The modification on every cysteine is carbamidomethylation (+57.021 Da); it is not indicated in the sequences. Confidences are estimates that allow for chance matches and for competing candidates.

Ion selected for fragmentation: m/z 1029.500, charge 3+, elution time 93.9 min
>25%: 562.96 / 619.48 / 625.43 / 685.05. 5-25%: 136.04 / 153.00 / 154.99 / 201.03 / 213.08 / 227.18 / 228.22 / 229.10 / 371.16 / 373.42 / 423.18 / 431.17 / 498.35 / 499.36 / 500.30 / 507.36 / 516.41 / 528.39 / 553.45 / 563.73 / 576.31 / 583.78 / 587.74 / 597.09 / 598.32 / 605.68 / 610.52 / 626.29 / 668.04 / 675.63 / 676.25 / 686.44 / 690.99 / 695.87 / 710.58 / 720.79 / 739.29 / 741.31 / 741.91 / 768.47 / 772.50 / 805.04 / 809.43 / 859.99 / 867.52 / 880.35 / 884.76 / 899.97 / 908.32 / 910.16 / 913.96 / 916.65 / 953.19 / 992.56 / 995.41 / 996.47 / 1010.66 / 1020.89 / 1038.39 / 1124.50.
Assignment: AQATRPEIEQIMIAGPMPDEVDAAEFEK
Confidence: confident, 99%
PTMs: none | Molecular formula: C133H212N34O46S2 | Theoretical neutral mass: 3085.4736 Da | Intensity explained: 43% | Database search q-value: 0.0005 | Measured neutral mass: 3085.478 Da
Labelled peaks: y3 (423.18), y7 (809.43), y12(2+) (690.99), y16(2+) (859.99), b5 (528.39), b6 (625.43), b8 (867.52), b9 (996.47), b10 (1124.50), b10(2+) (562.96), b11(2+) (619.48), b12(2+) (685.05), y17-H2O(2+) (916.65), b6+i (626.29)

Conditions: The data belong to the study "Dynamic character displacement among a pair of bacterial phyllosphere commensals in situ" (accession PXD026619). The study's record names Rhizobium sp. Leaf68 and Sphingomonas sp. Leaf257. The proteins underwent trypsin digestion. The peptide ions were fragmented by HCD; the mass spectrometer was Orbitrap Fusion. Fragment masses are of low resolution, good to about 0.5 m/z.